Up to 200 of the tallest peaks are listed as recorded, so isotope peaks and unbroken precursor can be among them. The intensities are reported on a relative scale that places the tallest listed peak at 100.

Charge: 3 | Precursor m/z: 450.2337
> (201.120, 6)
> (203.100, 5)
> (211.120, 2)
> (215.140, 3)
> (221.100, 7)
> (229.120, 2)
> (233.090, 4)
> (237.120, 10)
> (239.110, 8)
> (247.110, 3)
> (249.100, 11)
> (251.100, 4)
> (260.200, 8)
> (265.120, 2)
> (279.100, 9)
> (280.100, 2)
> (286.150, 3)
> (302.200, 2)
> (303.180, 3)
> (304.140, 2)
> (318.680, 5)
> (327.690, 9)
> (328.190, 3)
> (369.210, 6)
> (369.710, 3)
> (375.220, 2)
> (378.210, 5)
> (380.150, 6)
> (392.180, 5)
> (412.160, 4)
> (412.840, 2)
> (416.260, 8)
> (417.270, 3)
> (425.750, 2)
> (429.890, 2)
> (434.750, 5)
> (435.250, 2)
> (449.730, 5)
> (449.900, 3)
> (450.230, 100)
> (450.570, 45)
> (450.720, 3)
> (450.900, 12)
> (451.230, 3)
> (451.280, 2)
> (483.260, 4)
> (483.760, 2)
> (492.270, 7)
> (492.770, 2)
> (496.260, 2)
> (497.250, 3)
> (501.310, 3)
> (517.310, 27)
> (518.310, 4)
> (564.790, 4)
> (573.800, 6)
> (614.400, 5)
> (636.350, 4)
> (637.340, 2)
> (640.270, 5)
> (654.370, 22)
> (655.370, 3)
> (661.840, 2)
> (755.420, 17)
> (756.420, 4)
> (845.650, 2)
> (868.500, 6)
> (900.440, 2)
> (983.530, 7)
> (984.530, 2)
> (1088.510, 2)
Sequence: TTYDLTHTLQR
Match probability: 0.99
Modifications: none; Calculated monoisotopic mass: 1347.6783 Da; Intensity explained: 43%; Bonds covered: 8 of 10; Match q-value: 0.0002; Protein match: Phosphatidylinositol-3-phosphatase SAC1 (Sacm1l, Q9ES21); Species: Rattus norvegicus; Neutral mass: 1347.679 Da; Order not fixed by the main ion series: Q10-R11
Fragment assignments: b2 at 203.100; internal LT at 215.140; internal DL at 229.120; internal TY-H2O at 247.110; internal TY at 265.120; internal YD at 279.100; y2-NH3 at 286.150; y2 at 303.180; y5-H2O 2+ at 318.680; y5 2+ at 327.690; y5 2+ 13C at 328.190; y6-H2O 2+ at 369.210; y6-H2O 2+ 13C at 369.710; y6 2+ at 378.210; internal YDL at 392.180; y3 at 416.260; y7-H2O 2+ at 425.750; y7 2+ at 434.750; y7 2+ 13C at 435.250; y8-H2O 2+ at 483.260; y8-H2O 2+ 13C at 483.760; y8 2+ at 492.270; y8 2+ 13C at 492.770; y4 at 517.310; y4 13C at 518.310; y9-H2O 2+ at 564.790; y9 2+ at 573.800; y5-H2O at 636.350; y5-NH3 at 637.340; y5 at 654.370; y5 13C at 655.370; y6 at 755.420; y6 13C at 756.420; y7 at 868.500; y8 at 983.530; y8 13C at 984.530

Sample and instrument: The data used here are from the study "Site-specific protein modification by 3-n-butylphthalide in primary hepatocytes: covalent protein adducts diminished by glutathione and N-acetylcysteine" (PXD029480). The sample was prepared from Rattus norvegicus. Enzyme: trypsin. Spectra were acquired on Q Exactive HF-X.